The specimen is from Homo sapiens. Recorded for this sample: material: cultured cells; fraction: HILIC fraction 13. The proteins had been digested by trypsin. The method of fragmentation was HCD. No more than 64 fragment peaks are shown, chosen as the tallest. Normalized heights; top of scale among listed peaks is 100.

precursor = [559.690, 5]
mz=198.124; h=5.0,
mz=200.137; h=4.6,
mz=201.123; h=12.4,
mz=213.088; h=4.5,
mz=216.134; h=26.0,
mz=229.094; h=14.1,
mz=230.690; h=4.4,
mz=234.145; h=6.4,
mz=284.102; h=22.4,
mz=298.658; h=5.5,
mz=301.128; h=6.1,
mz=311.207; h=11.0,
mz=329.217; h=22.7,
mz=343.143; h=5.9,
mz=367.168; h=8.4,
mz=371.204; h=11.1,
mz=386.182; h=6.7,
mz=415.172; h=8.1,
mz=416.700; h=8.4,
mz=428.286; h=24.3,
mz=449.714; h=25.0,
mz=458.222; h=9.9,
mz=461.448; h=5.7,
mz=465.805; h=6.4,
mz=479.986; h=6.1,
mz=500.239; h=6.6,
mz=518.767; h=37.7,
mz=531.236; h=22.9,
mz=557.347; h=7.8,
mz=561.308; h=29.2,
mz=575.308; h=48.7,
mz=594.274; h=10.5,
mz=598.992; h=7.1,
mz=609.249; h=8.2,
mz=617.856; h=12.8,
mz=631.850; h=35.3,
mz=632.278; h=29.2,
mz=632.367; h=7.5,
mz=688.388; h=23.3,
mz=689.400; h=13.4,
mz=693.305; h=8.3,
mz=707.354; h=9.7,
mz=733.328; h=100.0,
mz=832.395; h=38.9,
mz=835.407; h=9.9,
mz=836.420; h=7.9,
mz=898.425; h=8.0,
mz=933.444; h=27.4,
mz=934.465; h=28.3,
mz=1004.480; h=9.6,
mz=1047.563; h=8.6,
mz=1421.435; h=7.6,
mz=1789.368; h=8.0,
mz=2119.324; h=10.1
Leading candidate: SKIVGAPMHDLLLWNNATVTTC(+57.02)HSK picked at isotope +1 0.90
Elemental formula: C122H197N35O36S2
Calculated mass: 2792.4102 Da
Intensity explained: 65%
From protein: C-1-tetrahydrofolate synthase, cytoplasmic (MTHFD1, P11586)
Protein positions: 174-198
Taxon: Homo sapiens
Observed mass: 2793.414 Da (M+1 peak)
Assigned peaks:
* 198.124 = b2-H2O
* 201.123 = internal-TV
* 216.134 = b2
* 229.094 = internal-NN
* 234.145 = y2
* 301.128 = internal-WN
* 311.207 = b3-H2O
* 329.217 = b3
* 367.168 = y6²⁺
* 371.204 = y3
* 415.172 = internal-WNN
* 416.700 = y7²⁺
* 428.286 = b4
* 458.222 = y8-H2O²⁺
* 518.767 = b10²⁺
* 531.236 = y4
* 575.308 = b11²⁺
* 631.850 = b12²⁺
* 632.278 = y5
* 688.388 = b13²⁺
* 707.354 = internal-PMHDLL
* 733.328 = y6
* 832.395 = y7
* 933.444 = y8
* 1004.480 = y9